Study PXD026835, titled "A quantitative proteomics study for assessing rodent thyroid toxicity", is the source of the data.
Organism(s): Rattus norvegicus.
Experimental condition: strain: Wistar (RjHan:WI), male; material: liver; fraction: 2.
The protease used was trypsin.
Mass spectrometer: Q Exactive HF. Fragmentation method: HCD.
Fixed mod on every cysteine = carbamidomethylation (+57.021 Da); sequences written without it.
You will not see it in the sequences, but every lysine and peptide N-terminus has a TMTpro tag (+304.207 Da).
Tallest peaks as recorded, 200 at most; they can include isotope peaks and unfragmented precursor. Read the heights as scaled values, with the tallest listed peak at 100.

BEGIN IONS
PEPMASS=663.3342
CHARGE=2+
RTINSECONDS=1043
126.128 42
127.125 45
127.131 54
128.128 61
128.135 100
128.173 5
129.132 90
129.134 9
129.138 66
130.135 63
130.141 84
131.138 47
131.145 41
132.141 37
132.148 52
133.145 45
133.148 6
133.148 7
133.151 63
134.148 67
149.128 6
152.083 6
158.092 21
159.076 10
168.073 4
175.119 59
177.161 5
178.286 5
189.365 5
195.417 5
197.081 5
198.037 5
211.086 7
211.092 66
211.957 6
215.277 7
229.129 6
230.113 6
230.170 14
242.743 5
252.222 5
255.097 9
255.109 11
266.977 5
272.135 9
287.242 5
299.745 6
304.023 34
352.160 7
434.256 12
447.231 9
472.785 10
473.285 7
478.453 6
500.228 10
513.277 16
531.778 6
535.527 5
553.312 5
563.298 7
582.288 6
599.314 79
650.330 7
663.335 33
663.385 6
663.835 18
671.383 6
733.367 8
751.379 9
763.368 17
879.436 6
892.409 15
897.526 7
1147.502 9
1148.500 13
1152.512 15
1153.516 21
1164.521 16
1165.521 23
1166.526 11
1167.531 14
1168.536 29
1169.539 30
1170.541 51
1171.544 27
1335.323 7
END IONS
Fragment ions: 126.13 -> reporter ion, 127.13 -> reporter ion, 127.13 -> reporter ion, 128.13 -> reporter ion, 128.14 -> reporter ion, 129.13 -> reporter ion, 129.13 -> reporter ion, 129.14 -> reporter ion, 130.14 -> reporter ion, 130.14 -> reporter ion, 131.14 -> reporter ion, 131.15 -> reporter ion, 132.14 -> reporter ion, 132.15 -> reporter ion, 133.15 -> reporter ion, 133.15 -> reporter ion, 133.15 -> reporter ion, 133.15 -> reporter ion, 134.15 -> reporter ion, 158.09 -> y1-NH3, 175.12 -> y1, 272.14 -> y2-NH3, 434.26 -> b1, 447.23 -> y4, 563.30 -> b2, 650.33 -> b3, 663.34 -> precursor^2, 663.84 -> precursor^2 M+1, 733.37 -> b4-H2O, 751.38 -> b4, 763.37 -> y7, 879.44 -> b5, 892.41 -> y8
Sequences that fit:
* EESTQSANR (0.99)
Mods: only the fixed ones
Chemical formula: C46[13C]7H89N15[15N]2O22
Precursor mass error: -0.4 ppm
Observed mass: 1324.654 Da